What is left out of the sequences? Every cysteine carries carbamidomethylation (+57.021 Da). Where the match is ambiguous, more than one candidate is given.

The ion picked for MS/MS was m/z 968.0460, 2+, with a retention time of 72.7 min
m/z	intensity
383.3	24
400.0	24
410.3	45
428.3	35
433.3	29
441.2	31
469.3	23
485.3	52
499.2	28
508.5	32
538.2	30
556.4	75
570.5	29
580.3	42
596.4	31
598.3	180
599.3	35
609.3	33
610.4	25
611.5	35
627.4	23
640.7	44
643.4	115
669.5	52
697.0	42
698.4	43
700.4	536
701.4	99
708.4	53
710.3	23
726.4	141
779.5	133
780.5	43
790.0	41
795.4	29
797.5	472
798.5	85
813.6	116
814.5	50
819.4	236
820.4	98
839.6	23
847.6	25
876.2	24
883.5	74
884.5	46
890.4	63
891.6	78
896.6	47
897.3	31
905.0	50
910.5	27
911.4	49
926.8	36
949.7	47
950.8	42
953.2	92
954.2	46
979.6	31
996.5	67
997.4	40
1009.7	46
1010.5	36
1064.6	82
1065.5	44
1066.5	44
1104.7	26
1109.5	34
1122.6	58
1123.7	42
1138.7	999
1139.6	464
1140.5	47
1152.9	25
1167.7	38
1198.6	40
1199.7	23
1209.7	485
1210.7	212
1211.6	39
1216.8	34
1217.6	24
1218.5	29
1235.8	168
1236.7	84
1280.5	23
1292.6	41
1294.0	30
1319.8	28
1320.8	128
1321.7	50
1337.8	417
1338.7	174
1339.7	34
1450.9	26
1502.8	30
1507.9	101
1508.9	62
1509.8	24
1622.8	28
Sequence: AVADAGIQAPDLLGPLSQAK
Estimated confidence: almost certain, 99%
Monoisotopic mass: 1934.0473 Da | Precursor error: +15.6 ppm | Matched intensity: 68% | Bond coverage: 9 of 19 | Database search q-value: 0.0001 | Measured neutral mass: 1934.077 Da
Peak labels: 410.3 is b5-H2O, 428.3 is b5, 433.3 is y4, 485.3 is b6, 580.3 is b7-H2O, 598.3 is b7, 599.3 is b7 isotope, 643.4 is y6, 698.4 is a8, 700.4 is y7, 701.4 is y7 isotope, 708.4 is b8-H2O, 726.4 is b8, 779.5 is b9-H2O, 797.5 is b9, 798.5 is b9 isotope, 813.6 is y8, 814.5 is y8 isotope, 1122.6 is b12, 1123.7 is b12 isotope, 1138.7 is y11, 1139.6 is y11 isotope, 1209.7 is y12, 1210.7 is y12 isotope, 1235.8 is b13, 1236.7 is b13 isotope, 1292.6 is b14, 1319.8 is y13-H2O, 1320.8 is y13-NH3, 1321.7 is y13-NH3 isotope, 1337.8 is y13, 1338.7 is y13 isotope, 1450.9 is y14, 1502.8 is b16, 1507.9 is y15, 1508.9 is y15 isotope

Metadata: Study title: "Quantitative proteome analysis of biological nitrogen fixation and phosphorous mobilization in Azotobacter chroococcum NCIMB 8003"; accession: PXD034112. Experimental condition: organism: Azotobacter chroococcum; strain: NCIMB 8003; material: cells. Digestion was done with trypsin. Data were collected with CID fragmentation on Orbitrap Fusion. Fragment tolerance: 0.5 m/z.